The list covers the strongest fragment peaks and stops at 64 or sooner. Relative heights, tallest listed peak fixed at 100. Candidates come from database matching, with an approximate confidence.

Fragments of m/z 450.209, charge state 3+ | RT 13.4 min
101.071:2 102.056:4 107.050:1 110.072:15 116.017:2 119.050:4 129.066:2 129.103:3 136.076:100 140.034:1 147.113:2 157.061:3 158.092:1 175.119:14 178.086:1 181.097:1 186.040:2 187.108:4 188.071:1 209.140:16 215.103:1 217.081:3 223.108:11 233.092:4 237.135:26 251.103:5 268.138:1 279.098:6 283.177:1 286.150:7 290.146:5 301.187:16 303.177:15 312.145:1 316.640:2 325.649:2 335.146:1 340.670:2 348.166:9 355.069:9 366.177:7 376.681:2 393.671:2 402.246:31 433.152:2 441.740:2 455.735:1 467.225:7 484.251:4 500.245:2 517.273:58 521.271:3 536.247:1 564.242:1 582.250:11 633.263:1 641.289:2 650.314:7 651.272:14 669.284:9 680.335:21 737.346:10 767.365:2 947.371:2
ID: HVETN(deam)SYDVQR
Match probability: 99%
Share of listed intensity explained: 81%
Bond coverage: 9 of 10
Protein match: Villin-1 (VIL1, P09327)
Protein positions: 128-138
Measured neutral mass: 1347.605 Da
Fragment assignments:
101.071 2 imm(Q)
102.056 4 imm(E)
107.050 1 ?
110.072 15 imm(H)
116.017 2 ?
119.050 4 ?
129.066 2 ?
129.103 3 ?
136.076 100 imm(Y)
140.034 1 ?
147.113 2 ?
157.061 3 ?
158.092 1 y1-NH3
175.119 14 y1
178.086 1 ?
181.097 1 ?
186.040 2 ?
187.108 4 internal DV-CO
188.071 1 ?
209.140 16 a2
215.103 1 internal DV
217.081 3 internal TN(deam)
223.108 11 internal SY-CO
233.092 4 internal SY-H2O
237.135 26 b2
251.103 5 internal SY
268.138 1 ?
279.098 6 internal YD
283.177 1 ?
286.150 7 y2-NH3
290.146 5 ?
301.187 16 ?
303.177 15 y2
312.145 1 ?
316.640 2 ?
325.649 2 ?
335.146 1 b6 2+
340.670 2 y5 2+
348.166 9 b3-H2O
355.069 9 ?
366.177 7 b3
376.681 2 ?
393.671 2 ?
402.246 31 y3
433.152 2 ?
441.740 2 ?
455.735 1 ?
467.225 7 b4
484.251 4 ?
500.245 2 y4-NH3
517.273 58 y4
521.271 3 ?
536.247 1 ?
564.242 1 b5-H2O
582.250 11 b5
633.263 1 ?
641.289 2 a6
650.314 7 ?
651.272 14 b6-H2O
669.284 9 b6
680.335 21 y5
737.346 10 ?
767.365 2 y6
947.371 2 b8

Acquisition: The sample originates from Homo sapiens. Conditions of this sample: run type: fraction series; strain: Hep3B; material: cells; health: hepatocellular carcinoma; method: Q Exactive, data-dependent LC-MS/MS; fraction: fraction 15. MS2 fragmentation method: HCD.